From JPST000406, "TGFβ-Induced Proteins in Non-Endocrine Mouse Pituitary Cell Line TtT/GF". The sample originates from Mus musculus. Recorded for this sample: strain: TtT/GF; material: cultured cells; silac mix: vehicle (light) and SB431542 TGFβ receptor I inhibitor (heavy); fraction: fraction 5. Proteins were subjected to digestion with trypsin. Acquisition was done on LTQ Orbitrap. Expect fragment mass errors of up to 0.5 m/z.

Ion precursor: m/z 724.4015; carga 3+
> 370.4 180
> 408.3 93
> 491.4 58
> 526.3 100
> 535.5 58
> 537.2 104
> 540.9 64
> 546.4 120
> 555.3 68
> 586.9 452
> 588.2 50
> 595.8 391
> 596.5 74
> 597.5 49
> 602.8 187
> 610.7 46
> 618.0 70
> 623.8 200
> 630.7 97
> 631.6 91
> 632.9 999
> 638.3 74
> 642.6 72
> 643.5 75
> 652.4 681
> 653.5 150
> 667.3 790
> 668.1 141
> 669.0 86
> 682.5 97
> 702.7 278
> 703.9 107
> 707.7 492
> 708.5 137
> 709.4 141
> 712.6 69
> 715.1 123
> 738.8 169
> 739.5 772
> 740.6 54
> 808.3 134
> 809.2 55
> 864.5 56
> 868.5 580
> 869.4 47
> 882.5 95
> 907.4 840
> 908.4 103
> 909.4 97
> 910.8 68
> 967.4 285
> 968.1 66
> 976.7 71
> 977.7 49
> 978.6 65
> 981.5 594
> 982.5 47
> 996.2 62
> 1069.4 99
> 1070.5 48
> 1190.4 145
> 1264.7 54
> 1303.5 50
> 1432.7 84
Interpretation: TLHVEEVVPSVIEPSFGLGR[Label:13C(6)]
Certainty: near certain
PTMs: a heavy SILAC label on R20; Precursor mass error: +4.5 ppm; Intensity explained: 64%
Fragment ions: y12^2 = 632.9, b8 = 907.4, y7 = 739.5, b12^2 = 652.4, y9 = 981.5, y8 = 868.5, b11-18^2 = 586.9, b11^2 = 595.8, b18^2 = 967.4, y12-18^2 = 623.8, y7^2 = 370.4, b11 = 1190.4, b6 = 709.4, b7 = 808.3, b10^2 = 546.4, b10-18^2 or y5-18 = 537.2, b8 13C = 908.4, y13^2 = 682.5, b16^2 = 882.5, y4 = 408.3, b13 = 1432.7, b12-18^2 = 643.5, y5 = 555.3, y10^2 = 540.9, b19^2 = 996.2, y9^2 = 491.4, y7 13C = 740.6, y12 = 1264.7, y8 13C = 869.4, y9 13C = 982.5